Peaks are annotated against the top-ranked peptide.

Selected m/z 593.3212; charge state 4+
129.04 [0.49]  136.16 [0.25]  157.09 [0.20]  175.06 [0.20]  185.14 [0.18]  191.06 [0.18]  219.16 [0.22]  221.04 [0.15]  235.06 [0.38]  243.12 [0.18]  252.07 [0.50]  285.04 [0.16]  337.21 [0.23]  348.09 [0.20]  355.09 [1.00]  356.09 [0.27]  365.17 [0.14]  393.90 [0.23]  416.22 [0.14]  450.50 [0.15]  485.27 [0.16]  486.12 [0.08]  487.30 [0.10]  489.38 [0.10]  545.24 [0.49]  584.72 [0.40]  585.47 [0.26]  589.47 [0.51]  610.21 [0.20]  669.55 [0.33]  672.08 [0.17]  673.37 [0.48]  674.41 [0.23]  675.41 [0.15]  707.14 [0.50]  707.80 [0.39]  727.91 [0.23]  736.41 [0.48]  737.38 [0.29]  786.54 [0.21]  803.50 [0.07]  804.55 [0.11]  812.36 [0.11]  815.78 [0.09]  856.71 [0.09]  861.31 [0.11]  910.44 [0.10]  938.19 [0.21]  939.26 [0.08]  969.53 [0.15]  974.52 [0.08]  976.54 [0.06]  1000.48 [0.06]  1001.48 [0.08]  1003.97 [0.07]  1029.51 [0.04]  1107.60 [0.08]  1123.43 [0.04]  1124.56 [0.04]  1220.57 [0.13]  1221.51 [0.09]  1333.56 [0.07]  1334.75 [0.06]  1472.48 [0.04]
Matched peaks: [(707.14, "y(17)^3"), (252.07, "b(2)"), (545.24, "y(4)"), (736.41, "b(12)^2"), (673.37, "y(5)"), (235.06, "b(2)-NH3"), (669.55, "y(16)^3"), (136.16, "Y immonium"), (674.41, "y(5)+i"), (337.21, "a(3) or y(5)^2"), (393.90, "y(6)^2"), (938.19, "y(15)^2"), (786.54, "y(6)"), (157.09, "y(1)-H2O"), (175.06, "y(1)"), (348.09, "b(3)-NH3"), (672.08, "b(11)^2"), (450.50, "y(7)^2"), (365.17, "b(3)"), (416.22, "y(3)"), (856.71, "y(14)^2"), (1003.97, "y(16)^2")]
Possible identities: {"NHLMYAVREEVEILKEQIR": "secure"}
Monoisotopic mass: 2369.2525 Da
Precursor error: +1.3 ppm
Bond coverage: 11 of 18
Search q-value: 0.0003
Protein's organism: Homo sapiens

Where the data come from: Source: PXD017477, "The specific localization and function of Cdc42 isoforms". The sample under study is from Homo sapiens. The protease here was trypsin. Instrument: Orbitrap Fusion; fragmentation: HCD. Low-resolution MS/MS; allow 0.5 m/z on fragment masses.